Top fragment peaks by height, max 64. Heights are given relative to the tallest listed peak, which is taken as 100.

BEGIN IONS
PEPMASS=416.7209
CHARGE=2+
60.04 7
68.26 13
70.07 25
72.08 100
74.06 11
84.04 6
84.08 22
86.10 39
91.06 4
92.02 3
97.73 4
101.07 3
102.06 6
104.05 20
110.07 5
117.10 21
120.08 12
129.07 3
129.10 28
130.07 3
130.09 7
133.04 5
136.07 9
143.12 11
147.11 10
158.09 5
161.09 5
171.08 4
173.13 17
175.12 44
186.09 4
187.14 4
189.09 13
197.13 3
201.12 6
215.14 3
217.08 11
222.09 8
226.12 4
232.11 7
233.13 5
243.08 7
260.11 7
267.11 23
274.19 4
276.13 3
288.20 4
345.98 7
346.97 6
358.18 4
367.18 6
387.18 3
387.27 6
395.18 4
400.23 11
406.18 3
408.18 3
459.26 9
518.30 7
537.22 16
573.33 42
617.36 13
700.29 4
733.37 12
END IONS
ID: VC[Carbamidomethyl]GELVR (0.50); or VC[Carbamidomethyl]GEIVR (0.50)
Neutral mass: 831.427 Da
What each peak is (top candidate): 72.08 (V immonium), 84.04 (E-H2O immonium), 86.10 (L/I immonium), 102.06 (E immonium), 133.04 (C(cam) immonium), 158.09 (y_1-NH3), 175.12 (y_1), 232.11 (a_2), 260.11 (b_2), 274.19 (y_2), 358.18 (y_6-H2O^2), 367.18 (y_6^2), 387.27 (y_3), 573.33 (y_5), 733.37 (y_6)

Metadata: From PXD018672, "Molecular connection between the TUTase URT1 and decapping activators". Sampled organism(s): Arabidopsis thaliana. The proteins underwent trypsin digestion.